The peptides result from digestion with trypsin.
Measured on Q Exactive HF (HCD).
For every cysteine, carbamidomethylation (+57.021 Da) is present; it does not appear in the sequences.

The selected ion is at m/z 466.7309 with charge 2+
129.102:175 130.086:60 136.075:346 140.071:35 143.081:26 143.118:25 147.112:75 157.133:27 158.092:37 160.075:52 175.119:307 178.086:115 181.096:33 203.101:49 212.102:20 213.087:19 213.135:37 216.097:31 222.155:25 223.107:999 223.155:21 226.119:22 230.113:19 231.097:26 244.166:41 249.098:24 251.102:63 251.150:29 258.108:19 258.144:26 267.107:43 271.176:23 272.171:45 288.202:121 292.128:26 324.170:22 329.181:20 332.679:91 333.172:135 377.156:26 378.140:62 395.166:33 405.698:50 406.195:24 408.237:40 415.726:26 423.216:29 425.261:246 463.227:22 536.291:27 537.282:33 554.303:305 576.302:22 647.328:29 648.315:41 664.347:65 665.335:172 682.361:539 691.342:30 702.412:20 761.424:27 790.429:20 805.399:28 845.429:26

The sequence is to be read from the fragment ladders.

With a charge of 2+, the precursor at m/z 466.7309 amounts to 931.447 Da as a neutral molecule.

y series, reading in from the C-terminus, initial value water plus a proton (19.018):
y1 175.119: +156.101 = R
y2 288.202: +113.083 = L/I
y3 425.261: +137.059 = H
y4 554.303: +129.042 = E
y5 682.361: +128.058 = Q
y6 845.429: +163.068 = Y
From the last y ion to the intact peptide (MH+): 87.03 = S

The matched peptide is SYQEHIR, calculated mass 931.451 Da. The mass differences alone cannot distinguish L from I.

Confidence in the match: very high
Peak annotations:
imm. Y: 136.075
y1-NH3: 158.092
y1: 175.119
a2: 223.107
int. HI-CO: 223.155
int. QE-CO: 230.113
int. EH-H2O: 249.098
b2: 251.102
int. HI: 251.150
int. QE: 258.108
int. EH: 267.107
y2-NH3: 271.176
y2: 288.202
int. YQ: 292.128
y5-H2O²⁺: 332.679
y5-NH3²⁺: 333.172
int. QEH-H2O: 377.156
int. QEH: 395.166
y3-NH3: 408.237
y6²⁺: 423.216
y3: 425.261
y4-H2O: 536.291
y4-NH3: 537.282
y4: 554.303
y5-H2O: 664.347
y5-NH3: 665.335
y5: 682.361
y6: 845.429